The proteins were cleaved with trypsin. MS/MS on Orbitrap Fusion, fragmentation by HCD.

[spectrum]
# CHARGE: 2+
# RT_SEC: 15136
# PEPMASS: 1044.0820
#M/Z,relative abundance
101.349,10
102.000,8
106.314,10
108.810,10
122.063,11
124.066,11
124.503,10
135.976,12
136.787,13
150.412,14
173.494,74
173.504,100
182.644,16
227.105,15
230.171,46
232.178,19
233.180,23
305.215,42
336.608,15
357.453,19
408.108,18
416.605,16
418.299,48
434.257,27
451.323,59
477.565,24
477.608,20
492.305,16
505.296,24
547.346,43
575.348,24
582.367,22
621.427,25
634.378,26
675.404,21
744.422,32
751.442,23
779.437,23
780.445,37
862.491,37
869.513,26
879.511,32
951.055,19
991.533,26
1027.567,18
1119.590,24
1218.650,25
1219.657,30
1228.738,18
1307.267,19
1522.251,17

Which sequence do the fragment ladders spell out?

For the precursor at m/z 1044.0820 in charge state 2+, the neutral mass is 2086.149 Da.

In the y series, reading runs from the C-terminus and begins at water plus a proton (19.018):
y1 451.323: +432.305 = K(+304.21)
y2 582.367: +131.044 = M
y? 869.513: +287.146 = a gap (could be M + R, or T + W, in either order)
Remainder from the last y ion to MH+: 1217.64 = a gap, not read here

b ions read from the N-terminal end; the starting point is a proton (1.007):
b1 418.299: +417.292 = L/I with the terminal +304.21
b2 547.346: +129.047 = E
b3 634.378: +87.032 = S
b5 862.491: +228.113 = a gap (could be D + L/I, or E + V, or M + P, in either order)
b6 991.533: +129.042 = E
b7 1119.590: +128.057 = Q
b8 1218.650: +99.060 = V

Together the steps give [TMTpro]-LES<228.113>EQV<287.146>MK[TMTpro], with each open stretch written as its mass. L stands for leucine or isoleucine, which have the same mass.

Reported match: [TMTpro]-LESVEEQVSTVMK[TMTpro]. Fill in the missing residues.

228.113: VE, 228.111 by calculation
287.146: STV, 287.148 by calculation
Whole peptide: calculated 2086.148 Da, measured 2086.149.

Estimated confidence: near certain, 99%
Assigned peaks:
ion	m/z
whole tag	305.215
b1	418.299
y1	451.323
b2	547.346
y2	582.367
b3	634.378
b5	862.491
y5	869.513
b6	991.533
b7	1119.590
b8	1218.650
b8 isotope	1219.657